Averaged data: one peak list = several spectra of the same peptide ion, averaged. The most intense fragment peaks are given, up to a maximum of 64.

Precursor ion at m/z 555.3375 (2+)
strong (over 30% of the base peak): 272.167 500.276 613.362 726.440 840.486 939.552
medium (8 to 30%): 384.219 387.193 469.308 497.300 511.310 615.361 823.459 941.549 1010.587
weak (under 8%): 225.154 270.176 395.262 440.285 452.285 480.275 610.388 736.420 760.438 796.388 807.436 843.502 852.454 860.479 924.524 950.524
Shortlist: {"VAVNLILDPR": "99%"}
PTMs: none
Explained intensity: 85%
Cleavages seen: 8 of 9
Order not fixed by the main ion series: P9-R10
Interpreted peaks: 270.18 -> b3 | 272.17 -> y2 | 384.22 -> b4 | 387.19 -> y3 | 440.29 -> int(VNLI) | 469.31 -> a5 | 480.28 -> b5-17 | 497.30 -> b5 | 500.28 -> y4 | 610.39 -> b6 | 613.36 -> y5 | 726.44 -> y6 | 823.46 -> y7-17 | 840.49 -> y7 | 939.55 -> y8 | 1010.59 -> y9

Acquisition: Sample from Zea mays. Fragment ions were generated by CID.